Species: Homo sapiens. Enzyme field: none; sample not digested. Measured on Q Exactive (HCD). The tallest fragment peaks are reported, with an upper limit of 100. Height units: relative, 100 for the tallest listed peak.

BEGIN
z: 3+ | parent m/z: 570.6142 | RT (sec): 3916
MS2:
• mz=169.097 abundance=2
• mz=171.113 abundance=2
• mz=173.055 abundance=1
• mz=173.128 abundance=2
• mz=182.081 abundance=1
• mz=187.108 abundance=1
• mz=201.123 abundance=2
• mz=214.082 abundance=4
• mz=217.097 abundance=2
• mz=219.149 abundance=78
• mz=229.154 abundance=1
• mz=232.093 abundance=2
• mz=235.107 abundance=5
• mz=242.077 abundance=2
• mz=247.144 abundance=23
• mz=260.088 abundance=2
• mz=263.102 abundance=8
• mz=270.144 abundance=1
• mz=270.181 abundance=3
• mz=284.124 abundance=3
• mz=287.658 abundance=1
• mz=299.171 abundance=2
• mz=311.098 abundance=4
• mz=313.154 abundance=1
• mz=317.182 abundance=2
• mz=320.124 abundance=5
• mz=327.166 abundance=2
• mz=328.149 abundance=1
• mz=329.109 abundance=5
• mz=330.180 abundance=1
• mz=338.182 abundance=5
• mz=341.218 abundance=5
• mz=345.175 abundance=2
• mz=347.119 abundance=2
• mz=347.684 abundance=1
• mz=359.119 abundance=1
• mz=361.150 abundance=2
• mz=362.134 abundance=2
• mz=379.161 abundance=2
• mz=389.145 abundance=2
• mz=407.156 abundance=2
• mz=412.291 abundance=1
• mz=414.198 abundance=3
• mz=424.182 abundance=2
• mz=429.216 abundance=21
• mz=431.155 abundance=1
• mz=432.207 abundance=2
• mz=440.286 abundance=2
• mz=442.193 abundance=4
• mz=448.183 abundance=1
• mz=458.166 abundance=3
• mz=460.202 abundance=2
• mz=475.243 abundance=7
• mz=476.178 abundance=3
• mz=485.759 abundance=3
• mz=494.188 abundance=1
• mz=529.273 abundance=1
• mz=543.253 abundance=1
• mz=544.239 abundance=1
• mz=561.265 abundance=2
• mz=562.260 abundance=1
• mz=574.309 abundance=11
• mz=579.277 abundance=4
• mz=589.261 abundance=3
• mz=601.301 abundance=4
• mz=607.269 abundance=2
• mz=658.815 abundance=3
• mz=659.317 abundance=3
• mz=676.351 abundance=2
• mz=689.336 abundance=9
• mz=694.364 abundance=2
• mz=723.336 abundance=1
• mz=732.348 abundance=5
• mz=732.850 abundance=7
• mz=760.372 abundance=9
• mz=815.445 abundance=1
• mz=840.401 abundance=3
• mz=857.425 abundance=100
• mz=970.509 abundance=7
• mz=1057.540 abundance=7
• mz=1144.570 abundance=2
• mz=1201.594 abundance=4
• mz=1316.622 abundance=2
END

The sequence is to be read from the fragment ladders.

The precursor at m/z 570.6142 with charge 3+ has a neutral mass of 1708.821 Da.

The y ladder begins at 19.018 (water plus a proton) and is read from the C-terminus:
y1 182.081: +163.063 = Y
y2 338.182: +156.101 = R
y3 475.243: +137.061 = H
y4 574.309: +99.066 = V
y5 689.336: +115.027 = D
y6 760.372: +71.036 = A
y7 857.425: +97.053 = P
y8 970.509: +113.084 = L/I
y9 1057.540: +87.031 = S
y10 1144.570: +87.030 = S
y11 1201.594: +57.024 = G
y12 1316.622: +115.028 = D
What remains between the final y ion and the whole peptide (MH+)? 393.21 = residues left unassigned

Combined: [gap 393.21]DGSSLPADVHRY. These steps give only the mass of each gap. Read L as L or I.

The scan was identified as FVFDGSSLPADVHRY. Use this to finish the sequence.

393.21 Da is FVF, whose residues add up to 393.205.
Whole peptide: calculated 1708.821 Da, measured 1708.821.

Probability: 0.99
Peak annotations:
182.081 → y1
338.182 → y2
475.243 → y3
574.309 → y4
287.658 → y4 2+
689.336 → y5
345.175 → y5 2+
760.372 → y6
857.425 → y7
429.216 → y7 2+
970.509 → y8
485.759 → y8 2+
1057.540 → y9
529.273 → y9 2+
1144.570 → y10
1201.594 → y11
601.301 → y11 2+
1316.622 → y12
658.815 → y12 2+
732.348 → y13 2+
247.144 → b2
840.401 → y7-NH3
723.336 → y13-H2O 2+
219.149 → a2
169.097 → PA internal
173.055 → DG internal
173.128 → SL-CO internal
201.123 → SL internal
214.082 → GSS-H2O internal
232.093 → GSS internal
235.107 → FD-CO internal
242.077 → DGS-H2O internal
260.088 → DGS internal
263.102 → FD internal
284.124 → PAD internal
320.124 → FDG internal
347.119 → DGSS internal
407.156 → FDGS internal
676.351 → PADVHR internal
659.317 → y12 2+ M+1
732.850 → y13 2+ M+1